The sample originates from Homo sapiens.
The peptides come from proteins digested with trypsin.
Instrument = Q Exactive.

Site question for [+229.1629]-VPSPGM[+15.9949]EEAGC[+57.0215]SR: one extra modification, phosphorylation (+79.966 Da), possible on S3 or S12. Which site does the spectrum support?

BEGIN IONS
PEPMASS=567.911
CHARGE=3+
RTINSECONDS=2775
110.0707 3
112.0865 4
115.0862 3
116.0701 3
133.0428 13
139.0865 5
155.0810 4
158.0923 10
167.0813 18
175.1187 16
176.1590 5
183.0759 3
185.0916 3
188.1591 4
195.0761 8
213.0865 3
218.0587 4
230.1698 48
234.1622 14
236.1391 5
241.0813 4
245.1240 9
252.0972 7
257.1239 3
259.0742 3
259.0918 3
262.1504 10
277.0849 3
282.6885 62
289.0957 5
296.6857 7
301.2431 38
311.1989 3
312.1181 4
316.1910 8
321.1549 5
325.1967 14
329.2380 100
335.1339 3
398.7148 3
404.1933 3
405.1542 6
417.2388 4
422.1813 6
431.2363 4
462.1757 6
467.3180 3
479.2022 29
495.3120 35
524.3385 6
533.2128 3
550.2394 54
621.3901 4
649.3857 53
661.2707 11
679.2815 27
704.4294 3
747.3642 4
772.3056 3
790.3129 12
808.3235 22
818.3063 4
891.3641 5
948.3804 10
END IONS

y4 at 479.2022, y5 at 550.2394 and y6 at 679.2815: consistent with S3, not with S12. Modified at S3: [+229.1629]-VPS[+79.9663]PGM[+15.9949]EEAGC[+57.0215]SR.

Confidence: 0.99
Ion assignments:
y1: 175.1187
y2: 262.1504
y3: 422.1813
y4: 479.2022
y5: 550.2394
y6: 679.2815
y7: 808.3235
b1: 329.2380
b5: 747.3642
y1-NH3: 158.0923
y2-NH3: 245.1240
y3-NH3: 405.1542
y4-NH3: 462.1757
y5-NH3: 533.2128
y6-H2O: 661.2707
y7-H2O: 790.3129
y8-CH4SO: 891.3641
y9-CH4SO: 948.3804
b3-H3PO4: 495.3120
b5-H3PO4: 649.3857
a1: 301.2431
internal-PG: 155.0810
internal-GC[+57.0215]: 218.0587
internal-EE-H2O: 241.0813
internal-M[+15.9949]E-H2O: 259.0742
internal-EE: 259.0918
internal-M[+15.9949]E: 277.0849
internal-AGC[+57.0215]: 289.0957
immonium R-NH3: 112.0865
immonium C(cam): 133.0428
tag ion: 230.1698